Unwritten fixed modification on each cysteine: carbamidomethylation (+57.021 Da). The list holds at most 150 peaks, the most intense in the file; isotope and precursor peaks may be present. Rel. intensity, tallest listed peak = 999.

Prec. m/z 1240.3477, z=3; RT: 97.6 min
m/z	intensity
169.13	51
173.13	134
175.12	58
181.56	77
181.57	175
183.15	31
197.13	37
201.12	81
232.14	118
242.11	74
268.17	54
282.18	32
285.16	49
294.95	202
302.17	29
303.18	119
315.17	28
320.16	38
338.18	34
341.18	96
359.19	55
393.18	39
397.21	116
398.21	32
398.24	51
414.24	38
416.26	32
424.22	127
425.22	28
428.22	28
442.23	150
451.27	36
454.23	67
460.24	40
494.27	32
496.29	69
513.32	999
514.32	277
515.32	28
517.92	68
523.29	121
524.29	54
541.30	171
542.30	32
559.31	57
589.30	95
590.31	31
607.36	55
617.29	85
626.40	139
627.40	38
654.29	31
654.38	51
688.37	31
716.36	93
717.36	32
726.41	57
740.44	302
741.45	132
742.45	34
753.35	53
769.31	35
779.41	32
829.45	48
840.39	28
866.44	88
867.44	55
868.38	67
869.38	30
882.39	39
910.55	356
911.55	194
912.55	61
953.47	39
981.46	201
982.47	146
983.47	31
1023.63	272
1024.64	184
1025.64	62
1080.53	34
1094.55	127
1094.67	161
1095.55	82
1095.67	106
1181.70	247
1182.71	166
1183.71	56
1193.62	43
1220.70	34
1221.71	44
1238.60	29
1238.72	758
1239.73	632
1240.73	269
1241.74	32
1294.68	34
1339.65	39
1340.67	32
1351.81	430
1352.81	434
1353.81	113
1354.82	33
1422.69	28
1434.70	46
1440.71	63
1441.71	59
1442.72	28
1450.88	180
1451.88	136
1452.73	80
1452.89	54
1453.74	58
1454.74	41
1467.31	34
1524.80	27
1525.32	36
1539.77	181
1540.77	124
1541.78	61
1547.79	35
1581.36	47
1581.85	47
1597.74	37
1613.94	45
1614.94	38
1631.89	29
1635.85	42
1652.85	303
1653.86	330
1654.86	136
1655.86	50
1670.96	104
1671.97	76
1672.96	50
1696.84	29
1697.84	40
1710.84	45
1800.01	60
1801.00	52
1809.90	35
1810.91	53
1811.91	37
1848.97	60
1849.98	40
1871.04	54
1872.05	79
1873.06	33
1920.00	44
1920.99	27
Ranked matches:
#1 SLTGTVIDSGDGVTHVIPVAEGYVIGSAIK[Acetyl]NIPIAGR, 99%
Elemental formula: C165H272N44O53; Calculated monoisotopic mass: 3717.9941 Da; Mass error: +7.3 ppm; Backbone bonds with an ion: 26 of 36; Organism: Saccharomyces cerevisiae; Precursor neutral mass: 3718.021 Da; Residues the ladder does not order: S1-L2, I7-H15, P18-V19
Peak labels: 169.13: int PV-CO, 173.13: a2, 175.12: y1, 197.13: int PV, 201.12: b2, 232.14: y2, 268.17: int PVA, 282.18: int PIA, 285.16: int K[Acetyl]N, 302.17: b3, 303.18: y3, 320.16: int GYV, 338.18: int VTH, 341.18: b4-H2O, 359.19: b4, 397.21: int PVAE, 398.21: int PVAE iso1, 398.24: int IK[Acetyl]N, 416.26: y4, 442.23: b5-H2O, 451.27: int THVI, 454.23: int PVAEG, 460.24: b5, 496.29: y5-NH3, 513.32: y5, 514.32: y5 iso1, 515.32: y5 iso2, 541.30: b6-H2O, 542.30: b6-H2O iso1, 559.31: b6, 617.29: int PVAEGY, 626.40: y6, 627.40: y6 iso1, 654.38: b7-H2O, 740.44: y7, 741.45: y7 iso1, 742.45: y7 iso2, 910.55: y8, 911.55: y8 iso1, 912.55: y8 iso2, 1023.63: y9, 1024.64: y9 iso1, 1025.64: y9 iso2, 1094.67: y10, 1095.67: y10 iso1, 1181.70: y11, 1182.71: y11 iso1, 1183.71: y11 iso2, 1220.70: y12-H2O, 1221.71: y12-H2O iso1, 1238.72: y12, 1239.73: y12 iso1, 1240.73: y12 iso2, 1241.74: y12 iso3, 1351.81: y13, 1352.81: y13 iso1, 1353.81: y13 iso2, 1354.82: y13 iso3, 1422.69: b15-H2O, 1440.71: b15, 1441.71: b15 iso1, 1442.72: b15 iso2, 1450.88: y14, 1451.88: y14 iso1, 1452.89: y14 iso2, 1539.77: b16, 1540.77: b16 iso1, 1541.78: b16 iso2, 1613.94: y15, 1614.94: y15 iso1, 1652.85: b17, 1653.86: b17 iso1, 1654.86: b17 iso2, 1655.86: b17 iso3, 1670.96: y16, 1671.97: y16 iso1, 1672.96: y16 iso2, 1800.01: y17, 1801.00: y17 iso1, 1848.97: b19, 1849.98: b19 iso1, 1871.04: y18, 1872.05: y18 iso1, 1873.06: y18 iso2, 1920.00: b20

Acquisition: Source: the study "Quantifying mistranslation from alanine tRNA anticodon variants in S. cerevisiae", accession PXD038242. Species of origin: Saccharomyces cerevisiae. Recorded for this sample: material: cells; medium: medium lacking leucine and uracil. The proteins were cleaved with trypsin. The mass spectrometer used was Orbitrap Eclipse, with HCD as the fragmentation method.